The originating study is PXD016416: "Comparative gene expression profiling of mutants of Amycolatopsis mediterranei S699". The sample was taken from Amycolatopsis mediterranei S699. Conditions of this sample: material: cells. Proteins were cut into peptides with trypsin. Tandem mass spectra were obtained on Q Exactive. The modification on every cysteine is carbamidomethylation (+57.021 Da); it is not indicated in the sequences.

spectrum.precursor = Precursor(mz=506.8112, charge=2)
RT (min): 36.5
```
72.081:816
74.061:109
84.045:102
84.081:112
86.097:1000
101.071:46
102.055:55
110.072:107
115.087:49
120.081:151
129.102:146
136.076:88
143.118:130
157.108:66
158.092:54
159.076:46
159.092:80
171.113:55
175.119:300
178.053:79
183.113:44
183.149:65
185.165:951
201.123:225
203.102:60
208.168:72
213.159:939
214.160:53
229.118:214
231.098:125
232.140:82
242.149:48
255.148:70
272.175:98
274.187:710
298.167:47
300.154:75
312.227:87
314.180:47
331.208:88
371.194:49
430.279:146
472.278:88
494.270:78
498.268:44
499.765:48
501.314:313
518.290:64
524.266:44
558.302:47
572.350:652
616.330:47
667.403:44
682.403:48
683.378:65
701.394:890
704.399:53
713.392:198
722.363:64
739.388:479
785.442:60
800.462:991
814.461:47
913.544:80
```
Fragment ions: immonium V = 72.081; immonium E-H2O = 84.045; immonium L/I = 86.097; immonium E = 102.055; internal-AV-CO = 143.118; y1-H2O = 157.108; y1-NH3 = 158.092; internal-AV = 171.113; y1 = 175.119; a2 = 185.165; internal-VE-CO = 201.123; b2 = 213.159; internal-VE = 229.118; y2 = 232.140; internal-AAV = 242.149; internal-VEA = 300.154; b3 = 312.227; y3-NH3 = 314.180; y3 = 331.208; internal-VEAA = 371.194; y4 = 430.279; y5 = 501.314; y6 = 572.350; y7-H2O = 683.378; y7 = 701.394; y8 = 800.462; y9 = 913.544
Proposed sequence: VLVEAAVVGR - very high
Modified residues: none
Formula: C45H81N13O13
Share of listed intensity explained: 69%
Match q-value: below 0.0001
Source protein: D-alanine--D-alanine ligase (ddl, A0A9R0U743)
Residues: 219-228
Precursor neutral mass: 1011.608 Da
Residues the ladder does not order: none